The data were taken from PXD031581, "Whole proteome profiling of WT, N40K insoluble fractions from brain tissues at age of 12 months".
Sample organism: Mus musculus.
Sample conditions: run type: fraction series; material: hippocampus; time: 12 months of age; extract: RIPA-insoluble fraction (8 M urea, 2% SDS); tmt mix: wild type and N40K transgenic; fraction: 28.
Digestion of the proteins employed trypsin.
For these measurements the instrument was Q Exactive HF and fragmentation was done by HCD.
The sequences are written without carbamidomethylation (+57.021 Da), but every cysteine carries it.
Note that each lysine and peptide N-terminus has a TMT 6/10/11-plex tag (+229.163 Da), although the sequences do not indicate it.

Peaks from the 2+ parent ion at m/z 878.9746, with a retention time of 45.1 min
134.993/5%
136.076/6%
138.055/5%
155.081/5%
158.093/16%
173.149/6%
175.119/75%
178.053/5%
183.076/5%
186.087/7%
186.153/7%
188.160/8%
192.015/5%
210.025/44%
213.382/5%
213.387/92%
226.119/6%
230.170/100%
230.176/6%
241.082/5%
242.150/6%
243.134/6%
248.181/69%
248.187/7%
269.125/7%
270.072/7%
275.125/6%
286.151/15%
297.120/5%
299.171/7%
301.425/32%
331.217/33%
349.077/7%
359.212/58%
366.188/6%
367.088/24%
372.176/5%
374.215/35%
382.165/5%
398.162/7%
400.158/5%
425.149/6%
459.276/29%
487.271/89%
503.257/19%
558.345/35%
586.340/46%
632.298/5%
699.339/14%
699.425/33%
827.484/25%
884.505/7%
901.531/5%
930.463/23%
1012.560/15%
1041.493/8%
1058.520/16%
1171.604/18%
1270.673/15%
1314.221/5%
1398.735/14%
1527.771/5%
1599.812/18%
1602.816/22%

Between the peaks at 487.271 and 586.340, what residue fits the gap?
The gap amounts to 99.069; the matching residue is valine (V) at residue mass 99.068.

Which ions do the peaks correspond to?
158.093 = y(1)-NH3 | 175.119 = y(1) | 186.087 = internal-QG | 230.170 = tag ion | 242.150 = internal-LQ | 243.134 = internal-LE | 286.151 = y(2)-NH3 | 299.171 = internal-LQG | 331.217 = a(1) | 359.212 = b(1) | 372.176 = internal-LEE | 374.215 = y(3) | 459.276 = a(2) | 487.271 = b(2) | 503.257 = y(4) | 558.345 = a(3) | 586.340 = b(3) | 632.298 = y(5) | 699.425 = b(4) | 827.484 = b(5) | 884.505 = b(6) | 930.463 = y(8) | 1012.560 = b(7) | 1041.493 = y(9)-NH3 | 1058.520 = y(9) | 1171.604 = y(10) | 1270.673 = y(11) | 1398.735 = y(12)

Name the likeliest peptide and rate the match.
1. EQVLQGQLEEAQR (confidence 0.99)

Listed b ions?
b1, b2, b3, b4, b5, b6 and b7.

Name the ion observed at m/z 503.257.
m/z 503.257 corresponds to y(4), i.e. the last 4 residues (EAQR), charge 1+.